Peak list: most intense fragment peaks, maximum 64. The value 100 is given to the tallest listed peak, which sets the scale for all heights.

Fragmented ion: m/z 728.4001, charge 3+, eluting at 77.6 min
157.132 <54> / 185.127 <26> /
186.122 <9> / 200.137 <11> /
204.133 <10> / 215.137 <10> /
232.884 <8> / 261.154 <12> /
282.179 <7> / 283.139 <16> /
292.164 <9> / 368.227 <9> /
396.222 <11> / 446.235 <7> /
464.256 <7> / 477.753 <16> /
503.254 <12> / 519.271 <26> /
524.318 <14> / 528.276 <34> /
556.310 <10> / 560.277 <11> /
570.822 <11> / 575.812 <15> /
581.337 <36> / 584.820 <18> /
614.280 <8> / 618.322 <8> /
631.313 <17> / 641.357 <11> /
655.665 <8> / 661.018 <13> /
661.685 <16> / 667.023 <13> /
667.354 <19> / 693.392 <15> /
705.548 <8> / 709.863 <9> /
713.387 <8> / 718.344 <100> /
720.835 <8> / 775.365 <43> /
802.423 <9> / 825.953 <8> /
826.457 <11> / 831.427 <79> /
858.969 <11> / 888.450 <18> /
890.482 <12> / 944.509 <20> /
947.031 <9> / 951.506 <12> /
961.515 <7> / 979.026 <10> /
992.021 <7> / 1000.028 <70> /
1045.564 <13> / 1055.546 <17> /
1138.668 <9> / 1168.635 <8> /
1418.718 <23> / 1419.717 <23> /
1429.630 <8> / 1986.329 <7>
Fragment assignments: 718.34 y7+, 831.43 y8+, 1000.03 y18++, 157.13 a2+, 581.34 internal PGQLK(+57.02), 185.13 b2+, 1419.72 y13+ iso1, 1418.72 y13+, 944.51 y9+, 667.35 y18+++ iso1, 631.31 y6+, 283.14 internal PGQ, 524.32 internal QLK(+57.02)P, 667.02 y18+++, 1045.56 y10+, 261.15 y3+, 503.25 y5+, 951.51 y17++, 858.97 y15++, 396.22 internal LPGQ, 215.14 internal TL, 204.13 y2+, 802.42 y14++, 186.12 y2-H2O+, 709.86 y13++, 614.28 y6-NH3+, 282.18 b3+
Candidate sequences:
- ALPGQLK(+57.02)PFETLLSQNQGGK (0.90)
Calculated monoisotopic mass: 2182.1746 Da
Mass error: +1.8 ppm
Intensity explained: 58%
Backbone bonds with an ion: 13 of 19
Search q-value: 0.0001
Protein's organism: Homo sapiens

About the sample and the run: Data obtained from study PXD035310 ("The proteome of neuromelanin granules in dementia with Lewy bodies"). Sampled organism(s): Homo sapiens. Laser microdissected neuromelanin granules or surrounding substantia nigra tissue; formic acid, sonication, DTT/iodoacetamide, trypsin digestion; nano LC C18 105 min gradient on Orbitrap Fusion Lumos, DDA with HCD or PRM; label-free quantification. Protein cleavage by trypsin. Spectra were recorded on Orbitrap Fusion Lumos using HCD fragmentation.